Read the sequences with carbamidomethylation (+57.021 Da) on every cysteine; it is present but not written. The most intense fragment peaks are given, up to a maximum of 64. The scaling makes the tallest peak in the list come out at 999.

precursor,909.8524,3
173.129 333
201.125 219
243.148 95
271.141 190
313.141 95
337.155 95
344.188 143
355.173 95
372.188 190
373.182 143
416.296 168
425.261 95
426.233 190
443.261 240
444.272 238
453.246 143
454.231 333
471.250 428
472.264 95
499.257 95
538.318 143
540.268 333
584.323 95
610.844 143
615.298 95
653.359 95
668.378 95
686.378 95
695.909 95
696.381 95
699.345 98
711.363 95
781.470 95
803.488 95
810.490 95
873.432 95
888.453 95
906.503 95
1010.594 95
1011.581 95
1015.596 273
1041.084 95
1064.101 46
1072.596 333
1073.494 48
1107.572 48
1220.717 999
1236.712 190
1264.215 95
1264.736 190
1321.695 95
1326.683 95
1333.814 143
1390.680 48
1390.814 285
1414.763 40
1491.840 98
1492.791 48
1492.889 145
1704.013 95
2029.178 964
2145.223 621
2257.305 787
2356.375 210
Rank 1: SLGNVIDPIDVITGIPLQTLHDKLR, 99%
Chemical formula: C122H207N33O37; Intensity explained: 56%; Residues the ladder does not order: S1-L2, G3-N4, P8-D10, V11-I12, P16-L17, Q18-T19, H21-D22, K23-R25
Assigned peaks: 173.129 (a2), 201.125 (b2), 271.141 (internal GNV), 372.188 (b4), 416.296 (y3), 443.261 (a5), 453.246 (b5-H2O), 454.231 (b5-NH3), 471.250 (b5), 668.378 (y5), 695.909 (y12^2), 781.470 (y6), 1010.594 (y8), 1064.101 (y19-NH3^2), 1072.596 (y19^2), 1220.717 (y10), 1264.215 (y23^2), 1333.814 (y11), 1390.814 (y12), 1491.840 (y13), 1704.013 (y15), 2029.178 (y18), 2257.305 (y20), 2356.375 (y21)

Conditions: The sample: organism: Schwanniomyces etchellsii; strain: CECT 11406; material: yeast cells. Proteins were subjected to digestion with trypsin. Instrument = TripleTOF 6600+.